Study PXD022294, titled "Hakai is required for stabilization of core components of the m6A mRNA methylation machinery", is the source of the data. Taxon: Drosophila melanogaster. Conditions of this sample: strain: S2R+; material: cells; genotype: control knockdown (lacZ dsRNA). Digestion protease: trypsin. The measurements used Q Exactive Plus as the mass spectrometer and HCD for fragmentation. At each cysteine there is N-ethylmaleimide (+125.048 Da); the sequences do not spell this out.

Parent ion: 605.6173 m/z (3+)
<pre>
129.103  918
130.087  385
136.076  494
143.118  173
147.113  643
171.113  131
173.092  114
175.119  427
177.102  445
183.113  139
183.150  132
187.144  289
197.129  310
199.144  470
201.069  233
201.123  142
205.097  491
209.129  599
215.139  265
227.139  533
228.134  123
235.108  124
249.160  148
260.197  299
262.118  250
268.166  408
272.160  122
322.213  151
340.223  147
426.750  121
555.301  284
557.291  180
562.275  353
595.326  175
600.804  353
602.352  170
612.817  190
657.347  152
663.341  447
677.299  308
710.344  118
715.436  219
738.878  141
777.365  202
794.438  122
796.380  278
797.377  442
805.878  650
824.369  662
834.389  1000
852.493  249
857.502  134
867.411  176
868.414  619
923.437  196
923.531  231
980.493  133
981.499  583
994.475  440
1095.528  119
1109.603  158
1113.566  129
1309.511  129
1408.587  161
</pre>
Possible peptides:
#1 FGGCTDGEAHLNEVIK [99%]
Modified residues: only the fixed ones; Formula: C78H119N21O27S; Error: -0.2 ppm; Share of listed intensity explained: 38%; From protein: Probable Ufm1-specific protease 2 (Ufsp2, Q9VUR0); Residues: 71-86
Annotated peaks: 147.113 [y1], 260.197 [y2], 602.352 [y5], 715.436 [y6], 852.493 [y7], 426.750 [y7++], 923.531 [y8], 1109.603 [y10], 555.301 [y10++], 612.817 [y11++], 663.341 [y12++], 777.365 [y13++], 805.878 [y14++], 834.389 [y15++], 205.097 [b2], 262.118 [b3], 129.103 [y1-H2O], 130.087 [y1-NH3], 177.102 [a2]